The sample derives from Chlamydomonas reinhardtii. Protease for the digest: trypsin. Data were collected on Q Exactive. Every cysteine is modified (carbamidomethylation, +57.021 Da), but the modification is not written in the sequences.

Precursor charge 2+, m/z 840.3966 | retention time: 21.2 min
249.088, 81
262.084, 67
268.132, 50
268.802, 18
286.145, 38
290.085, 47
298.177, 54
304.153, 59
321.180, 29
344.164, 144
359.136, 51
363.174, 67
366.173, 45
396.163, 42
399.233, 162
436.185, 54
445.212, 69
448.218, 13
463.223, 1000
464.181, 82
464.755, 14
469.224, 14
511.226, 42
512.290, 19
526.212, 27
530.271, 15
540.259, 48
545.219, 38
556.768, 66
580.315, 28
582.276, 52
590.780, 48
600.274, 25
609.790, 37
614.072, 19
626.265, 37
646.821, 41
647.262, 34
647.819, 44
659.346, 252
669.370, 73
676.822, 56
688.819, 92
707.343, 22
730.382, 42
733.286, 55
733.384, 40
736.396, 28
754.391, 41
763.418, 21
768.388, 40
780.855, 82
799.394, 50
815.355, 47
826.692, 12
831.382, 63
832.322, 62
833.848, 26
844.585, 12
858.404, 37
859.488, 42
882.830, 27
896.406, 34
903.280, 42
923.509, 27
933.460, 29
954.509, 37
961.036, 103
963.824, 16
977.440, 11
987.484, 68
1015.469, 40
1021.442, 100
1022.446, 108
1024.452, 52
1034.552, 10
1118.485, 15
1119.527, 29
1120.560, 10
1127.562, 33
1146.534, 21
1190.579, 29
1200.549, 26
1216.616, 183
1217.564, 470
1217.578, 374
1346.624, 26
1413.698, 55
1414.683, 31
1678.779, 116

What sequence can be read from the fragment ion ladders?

The 2+ precursor ion, m/z 840.3966, has neutral mass 1678.779 Da.

From a start of water plus a proton (19.018), the y ions read from the C-terminal end:
y? 366.173: +347.155 = a gap that this step does not resolve
y? 463.223: +97.050 = P
y? 659.346: +196.123 = a gap (could be P + V, in either order)
y? 730.382: +71.036 = A
y? 1216.616: +486.234 = a gap that this step does not resolve
Remainder from the last y ion to MH+: 463.17 = a gap that this step does not resolve

b series, N-terminal end first, starting from the mass of a proton (1.007):
b? 304.153: +303.146 = a gap (could be M(+15.99) + R, in either order)
b? 464.181: +160.028 = C(+57.02)
b? 1021.442: +557.261 = a gap that this step does not resolve
b? 1118.485: +97.043 = P
b? 1217.564: +99.079 = V
b? 1413.698: +196.134 = a gap (could be P + V, in either order)
From the last b ion up to MH+ less water: 248.08 = a gap (could be M(+15.99) + T, in either order)

The complement of y 366.173 lies 99.08 from b 1413.698: V

What the steps support is <gap 303.146>C<gap 486.234>APVPV<gap 248.08>; they leave the rest open.

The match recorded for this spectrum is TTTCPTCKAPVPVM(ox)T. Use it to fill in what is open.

Gap 303.146 -> TTT (303.143)
Gap 486.234 -> PTC(cam)K (486.226)
Gap 248.08 -> M(ox)T (248.083)
Total: 1678.773 Da calculated, 1678.779 Da from the precursor.

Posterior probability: 99%
What each peak is:
249.09 y2-H2O
262.08 internal TC
286.15 b3-H2O
304.15 b3
344.16 internal PVM(ox)
359.14 internal TCP
366.17 y3
436.19 a4
445.21 y4-H2O
463.22 y4
464.18 b4
511.23 b9++
600.27 b11-H2O++
659.35 y6
688.82 y12++
707.34 b13++
730.38 y7
780.86 b14++
831.38 prec-H2O++
954.51 y9-CH4SO
1021.44 b9
1022.45 b9 isotope
1118.49 b10
1200.55 b11-NH3
1216.62 y11
1217.56 b11
1413.70 b13